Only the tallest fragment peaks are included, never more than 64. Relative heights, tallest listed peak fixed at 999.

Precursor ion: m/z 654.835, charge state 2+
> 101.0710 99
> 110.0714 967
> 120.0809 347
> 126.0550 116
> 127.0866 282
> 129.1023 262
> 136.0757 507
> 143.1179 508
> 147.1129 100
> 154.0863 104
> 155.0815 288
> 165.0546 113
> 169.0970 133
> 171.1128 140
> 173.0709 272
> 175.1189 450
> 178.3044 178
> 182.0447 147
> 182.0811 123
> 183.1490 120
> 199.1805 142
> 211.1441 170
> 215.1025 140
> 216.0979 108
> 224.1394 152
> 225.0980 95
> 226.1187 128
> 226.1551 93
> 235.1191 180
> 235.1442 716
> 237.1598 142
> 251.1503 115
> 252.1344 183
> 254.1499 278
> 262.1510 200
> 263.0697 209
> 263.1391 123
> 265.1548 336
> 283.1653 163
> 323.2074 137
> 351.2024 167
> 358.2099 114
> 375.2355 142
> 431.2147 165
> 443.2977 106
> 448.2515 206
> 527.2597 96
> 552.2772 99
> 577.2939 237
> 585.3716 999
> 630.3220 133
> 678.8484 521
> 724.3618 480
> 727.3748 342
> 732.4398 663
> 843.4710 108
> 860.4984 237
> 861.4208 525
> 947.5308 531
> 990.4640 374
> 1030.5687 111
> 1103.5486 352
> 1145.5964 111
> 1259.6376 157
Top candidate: VDM(ox)SQFPIISR 99%
Elemental formula: C57H93N15O18S | Explained intensity: 27% | Bonds covered: 8 of 10 | Source protein: maleylacetoacetate isomerase (O3P69_003691, A0AAW0UGG4) | Position in protein: 175-185 | Species: Scylla paramamosain
Annotated peaks:
101.0710 → imm(Q)
120.0809 → imm(F)
175.1189 → y1
215.1025 → b2
262.1510 → y2
358.2099 → y3-NH3
375.2355 → y3
585.3716 → y5
732.4398 → y6
843.4710 → y7-NH3
860.4984 → y7
947.5308 → y8
1030.5687 → y9-CH4SO
1145.5964 → y10-CH4SO

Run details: The sample was obtained from Scylla paramamosain. Label-free proteomics of mud crab gills to study responses to low (5 ppt) and high (33 ppt) salinity compared with 25 ppt control, after 6 hours and 10 days of exposure. Three individuals per group were sampled. The protease here was trypsin. Note that the data were acquired on Orbitrap Fusion Lumos with HCD fragmentation.